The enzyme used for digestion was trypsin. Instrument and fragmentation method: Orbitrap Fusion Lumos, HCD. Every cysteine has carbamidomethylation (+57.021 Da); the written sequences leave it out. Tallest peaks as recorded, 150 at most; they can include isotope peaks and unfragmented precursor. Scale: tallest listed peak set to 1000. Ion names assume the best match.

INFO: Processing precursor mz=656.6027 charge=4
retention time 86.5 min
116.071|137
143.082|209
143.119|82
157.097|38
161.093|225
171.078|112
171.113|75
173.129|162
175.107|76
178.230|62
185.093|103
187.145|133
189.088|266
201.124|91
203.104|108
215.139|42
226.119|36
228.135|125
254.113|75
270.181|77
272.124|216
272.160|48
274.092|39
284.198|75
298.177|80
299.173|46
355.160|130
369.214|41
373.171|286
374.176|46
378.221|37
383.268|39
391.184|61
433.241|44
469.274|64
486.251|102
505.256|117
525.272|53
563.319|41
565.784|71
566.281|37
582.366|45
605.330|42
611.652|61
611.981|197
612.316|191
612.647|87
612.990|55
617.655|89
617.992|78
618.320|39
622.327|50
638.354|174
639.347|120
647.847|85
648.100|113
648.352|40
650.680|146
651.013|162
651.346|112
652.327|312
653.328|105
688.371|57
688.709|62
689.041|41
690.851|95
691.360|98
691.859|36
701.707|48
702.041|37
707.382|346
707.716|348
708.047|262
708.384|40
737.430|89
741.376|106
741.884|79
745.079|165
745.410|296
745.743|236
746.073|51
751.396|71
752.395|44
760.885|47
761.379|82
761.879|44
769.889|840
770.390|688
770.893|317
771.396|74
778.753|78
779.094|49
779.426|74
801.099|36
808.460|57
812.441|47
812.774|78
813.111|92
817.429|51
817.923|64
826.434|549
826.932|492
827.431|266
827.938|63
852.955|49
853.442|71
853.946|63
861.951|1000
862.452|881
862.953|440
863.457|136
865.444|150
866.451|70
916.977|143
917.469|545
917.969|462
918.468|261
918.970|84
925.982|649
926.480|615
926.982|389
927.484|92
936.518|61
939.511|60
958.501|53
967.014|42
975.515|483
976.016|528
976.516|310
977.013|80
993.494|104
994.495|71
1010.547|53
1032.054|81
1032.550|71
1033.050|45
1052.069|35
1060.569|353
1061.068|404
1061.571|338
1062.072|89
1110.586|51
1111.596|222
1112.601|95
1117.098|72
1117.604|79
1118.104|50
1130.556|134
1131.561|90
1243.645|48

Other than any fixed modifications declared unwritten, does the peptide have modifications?
Modifications to report: none.

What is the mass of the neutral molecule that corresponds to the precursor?
(m/z − 1.00728) × 4 = 2622.382 Da.

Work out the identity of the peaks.
143.119 IG-CO internal, 161.093 a2, 171.078 b2-H2O, 171.113 IG internal, 175.107 TT-CO internal, 185.093 TT-H2O internal, 187.145 TI-CO internal, 189.088 b2, 203.104 TT internal, 215.139 TI internal, 228.135 VQ internal, 270.181 GLV internal, 272.124 b3-H2O, 272.160 TIG internal, 284.198 IGL internal, 299.173 VQA internal, 373.171 b4-H2O, 374.176 b4-H2O M+1, 383.268 IGLV internal, 391.184 b4, 486.251 b5-H2O, 505.256 y4, 565.784 y9++, 566.281 y9++ M+1, 617.655 y16+++, 617.992 y16+++ M+1, 622.327 y10++, 650.680 y17+++, 651.013 y17+++ M+1, 651.346 y17+++ M+2, 652.327 y5, 653.328 y5 M+1, 688.371 y18+++, 688.709 y18+++ M+1, 689.041 y18+++ M+2, 690.851 y11++, 707.382 y19+++, 707.716 y19+++ M+1, 708.047 y19+++ M+2, 708.384 y19+++ M+3, 741.376 y12++, 741.884 y12++ M+1, 745.079 y20+++, 745.410 y20+++ M+1, 745.743 y20+++ M+2, 746.073 y20+++ M+3, 751.396 y6, 752.395 y6 M+1, 760.885 y13-H2O++, 761.379 y13-NH3++, 761.879 y13-NH3++ M+1, 769.889 y13++, 770.390 y13++ M+1, 770.893 y13++ M+2, 771.396 y13++ M+3, 778.753 y21+++, 779.094 y21+++ M+1, 779.426 y21+++ M+2, 812.441 y22+++, 812.774 y22+++ M+1, 813.111 y22+++ M+2, 817.429 y14-H2O++, 817.923 y14-NH3++, 826.434 y14++, 826.932 y14++ M+1, 827.431 y14++ M+2, 827.938 y14++ M+3, 852.955 y15-H2O++, 853.442 y15-NH3++, 853.946 y15-NH3++ M+1, 861.951 y15++, 862.452 y15++ M+1, 862.953 y15++ M+2, 863.457 y15++ M+3, 865.444 y7, 866.451 y7 M+1, 916.977 y16-H2O++, 917.469 y16-NH3++, 917.969 y16-NH3++ M+1, 918.468 y16-NH3++ M+2, 918.970 y16-NH3++ M+3, 925.982 y16++, 926.480 y16++ M+1, 926.982 y16++ M+2, 927.484 y16++ M+3, 967.014 y17-NH3++, 975.515 y17++, 976.016 y17++ M+1, 976.516 y17++ M+2, 977.013 y17++ M+3, 993.494 y8, 994.495 y8 M+1, 1032.054 y18++, 1032.550 y18++ M+1, 1033.050 y18++ M+2, 1060.569 y19++, 1061.068 y19++ M+1, 1061.571 y19++ M+2, 1062.072 y19++ M+3, 1117.098 y20++, 1117.604 y20++ M+1, 1118.104 y20++ M+2, 1130.556 y9, 1131.561 y9 M+1, 1243.645 y10

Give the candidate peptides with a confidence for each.
STTTIGLVQALGTHLHQNVFACVR
Certainty: high

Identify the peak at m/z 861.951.
That peak, m/z 861.951, is y15++: the last 15 residues (ALGTHLHQNVFACVR), charge 2+.

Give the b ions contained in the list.
b2 and b4.